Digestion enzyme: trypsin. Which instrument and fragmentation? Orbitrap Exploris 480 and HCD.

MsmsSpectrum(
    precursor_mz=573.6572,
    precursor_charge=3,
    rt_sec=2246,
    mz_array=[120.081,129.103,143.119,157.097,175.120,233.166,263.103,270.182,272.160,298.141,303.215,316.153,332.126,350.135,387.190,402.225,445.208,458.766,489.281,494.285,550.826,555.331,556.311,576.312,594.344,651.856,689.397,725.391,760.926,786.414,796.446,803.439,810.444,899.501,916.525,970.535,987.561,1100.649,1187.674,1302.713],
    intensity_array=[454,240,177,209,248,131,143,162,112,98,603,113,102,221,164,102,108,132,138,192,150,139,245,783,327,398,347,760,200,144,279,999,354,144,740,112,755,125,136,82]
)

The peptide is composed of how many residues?
Peptide length = 16 residues.

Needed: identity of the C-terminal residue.
R, that is, arginine.

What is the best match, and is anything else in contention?
- VGIFDSLALNISADKR	99%

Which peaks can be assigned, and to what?
y(1) (175.120), y(2) (303.215), y(4) (489.281), y(5) (576.312), y(6) (689.397), y(7) 2+ (402.225), y(8) 2+ (458.766), y(9) (987.561), y(9) 2+ (494.285), y(10) (1100.649), y(10) 2+ (550.826), y(11) (1187.674), y(11) 2+ (594.344), y(12) (1302.713), y(12) 2+ (651.856), y(13) 2+ (725.391), y(15) 2+ (810.444), b(2) (157.097), b(3) (270.182), b(8) (803.439), b(9) (916.525), y(7)-NH3 (786.414), y(8)-NH3 (899.501), y(9)-NH3 (970.535), a(2) (129.103), int(FD) (263.103), int(SLA) (272.160), int(DSL-H2O) (298.141), int(DSL) (316.153), int(FDS-H2O) (332.126), int(FDS) (350.135), int(DSLA) (387.190), F immonium (120.081)